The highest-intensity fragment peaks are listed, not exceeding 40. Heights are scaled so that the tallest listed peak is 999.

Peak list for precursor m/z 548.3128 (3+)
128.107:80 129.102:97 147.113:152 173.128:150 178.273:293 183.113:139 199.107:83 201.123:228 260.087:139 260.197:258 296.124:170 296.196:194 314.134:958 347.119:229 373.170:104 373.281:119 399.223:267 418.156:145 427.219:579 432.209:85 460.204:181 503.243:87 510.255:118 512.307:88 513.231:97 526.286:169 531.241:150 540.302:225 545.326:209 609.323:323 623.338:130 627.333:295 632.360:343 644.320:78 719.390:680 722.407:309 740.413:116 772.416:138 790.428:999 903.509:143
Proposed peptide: VTIPTDLIASSGDIIK
Reliability: very high
Formula: C73H127N17O25 | Monoisotopic mass: 1641.9189 Da | Share of listed intensity explained: 83% | Backbone bonds with an ion: 11 of 15 | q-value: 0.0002 | Protein: Dystroglycan 1 (DAG1, Q14118) | Residues: 80-95 | Species: Homo sapiens | Measured neutral mass: 1641.917 Da | Order taken from the database: V1-T2, I3-T5, G12-D13
What each peak is: y1-H2O 129.102, y1 147.113, a2 173.128, b2-H2O 183.113, int. PT 199.107, b2 201.123, int. SGD 260.087, y2 260.197, int. PTD-H2O 296.124, b3-H2O 296.196, int. PTD 314.134, int. SSGD 347.119, int. SGDI 373.170, y3 373.281, int. GDII 399.223, int. IPTD 427.219, b5 512.307, int. PTDLI 540.302, y5 545.326, b6-H2O 609.323, b6 627.333, y6 632.360, y7 719.390, b7-H2O 722.407, b7 740.413, y8-H2O 772.416, y8 790.428, y9 903.509

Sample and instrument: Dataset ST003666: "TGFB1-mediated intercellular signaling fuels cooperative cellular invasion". The sample analysed here came from Homo sapiens. Sample conditions: material: conditioned medium; strain: follower subpopulation. Digested with trypsin. Instrument: Thermo Orbitrap Fusion Lumos Tribrid (fragmentation by HCD).